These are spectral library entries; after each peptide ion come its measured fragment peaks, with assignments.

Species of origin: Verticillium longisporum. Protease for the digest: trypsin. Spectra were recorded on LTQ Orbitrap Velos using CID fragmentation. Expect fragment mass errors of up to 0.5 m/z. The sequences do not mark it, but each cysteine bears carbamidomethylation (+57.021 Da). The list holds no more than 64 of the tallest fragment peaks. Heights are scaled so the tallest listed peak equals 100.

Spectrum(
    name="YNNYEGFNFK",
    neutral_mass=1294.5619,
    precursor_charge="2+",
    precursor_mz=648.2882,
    productMz=np.array([242.22, 243.34, 253.02, 261.04, 263.32, 278.26, 283.19, 294.14, 328.19, 356.20, 374.31, 384.12, 385.16, 391.36, 392.27, 408.25, 440.03, 493.30, 507.27, 509.90, 521.42, 526.70, 527.38, 537.90, 542.69, 555.34, 556.55, 565.03, 566.04, 574.17, 608.80, 612.43, 615.69, 616.71, 622.59, 624.17, 624.78, 625.53, 629.46, 631.01, 635.73, 636.59, 638.33, 639.01, 639.78, 723.32, 724.33, 741.40, 782.77, 871.34, 878.34, 879.11, 903.73, 904.48, 911.61, 938.54, 939.53, 985.64, 1001.21, 1018.52, 1041.42, 1132.37, 1143.15, 1149.31]),
    ab=np.array([8, 5, 5, 9, 4, 21, 7, 6, 5, 6, 7, 16, 22, 8, 11, 14, 10, 5, 6, 12, 18, 5, 15, 7, 7, 42, 13, 36, 6, 5, 6, 13, 6, 8, 15, 7, 18, 17, 15, 82, 15, 9, 26, 48, 34, 9, 11, 100, 9, 8, 15, 6, 5, 38, 6, 10, 5, 5, 6, 61, 9, 15, 5, 5]),
    ann=["", "", "", "b(2)-NH3", "", "b(2)", "", "y(2)", "", "", "b(3)-H2O", "", "", "", "b(3)", "y(3)", "", "", "", "y(8)²⁺", "", "", "a(4)", "", "", "y(4)", "", "", "", "", "", "y(5)", "", "", "", "", "", "", "", "", "", "", "", "parent-H2O²⁺", "", "b(6)-H2O", "b(6)-NH3", "y(6)", "", "b(7)-NH3", "", "", "", "y(7)", "", "", "", "", "", "y(8)", "", "", "", ""]
)
Confidence: near certain

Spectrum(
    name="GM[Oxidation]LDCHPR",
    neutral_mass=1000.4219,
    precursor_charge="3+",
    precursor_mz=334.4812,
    productMz=np.array([124.13, 141.06, 175.19, 183.18, 188.05, 201.09, 205.12, 229.15, 254.07, 272.32, 276.48, 281.23, 285.24, 288.13, 292.27, 295.59, 300.38, 301.72, 306.25, 307.48, 309.73, 311.22, 313.21, 315.51, 316.19, 317.31, 318.41, 319.88, 320.51, 325.12, 325.81, 342.85, 352.23, 369.71, 399.37, 406.61, 432.93, 436.02, 439.36, 440.48, 449.54, 475.18, 492.44, 526.31, 536.24, 554.28, 555.36, 562.36, 684.65]),
    ab=np.array([6, 1, 3, 4, 4, 6, 10, 9, 2, 4, 5, 1, 33, 2, 2, 1, 1, 8, 2, 1, 2, 4, 54, 12, 4, 3, 4, 4, 1, 23, 4, 6, 4, 4, 100, 1, 5, 1, 28, 3, 1, 2, 1, 2, 4, 15, 3, 1, 1]),
    ann=["", "", "y(1)", "", "", "", "b(2)", "y(5)³⁺", "", "y(2)", "", "", "y(4)²⁺", "", "", "", "", "", "", "", "", "", "", "y(7)³⁺", "", "", "b(3)", "", "", "", "", "y(5)²⁺", "", "", "y(6)²⁺", "", "", "", "", "", "", "", "", "", "", "", "", "", ""]
)
Confidence: near certain